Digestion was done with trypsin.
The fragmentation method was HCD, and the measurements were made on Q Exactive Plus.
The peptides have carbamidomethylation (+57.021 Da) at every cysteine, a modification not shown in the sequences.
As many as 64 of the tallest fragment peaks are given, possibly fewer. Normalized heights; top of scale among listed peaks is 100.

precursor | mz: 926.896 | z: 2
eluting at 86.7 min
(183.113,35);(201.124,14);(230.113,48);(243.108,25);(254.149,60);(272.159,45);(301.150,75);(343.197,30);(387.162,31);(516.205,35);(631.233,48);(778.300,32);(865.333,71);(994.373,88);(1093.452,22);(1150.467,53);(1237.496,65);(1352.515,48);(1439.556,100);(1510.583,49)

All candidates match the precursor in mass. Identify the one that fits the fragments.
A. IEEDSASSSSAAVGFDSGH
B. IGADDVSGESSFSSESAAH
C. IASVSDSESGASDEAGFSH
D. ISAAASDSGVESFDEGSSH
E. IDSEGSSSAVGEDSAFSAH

ISAAASDSGVESFDEGSSH, option D. b and y ions matched in the spectrum: 0 for A, 0 for B, 2 for C, 16 for D and 0 for E.

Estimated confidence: high, 99%
Peak annotations:
243.108: y2
387.162: y4
516.205: y5
631.233: y6
778.300: y7
865.333: y8
994.373: y9
1093.452: y10
1150.467: y11
1237.496: y12
1352.515: y13
1439.556: y14
1510.583: y15
201.124: b2
272.159: b3
343.197: b4
183.113: b2-18
254.149: b3-18
230.113: int SAA
301.150: int SAAA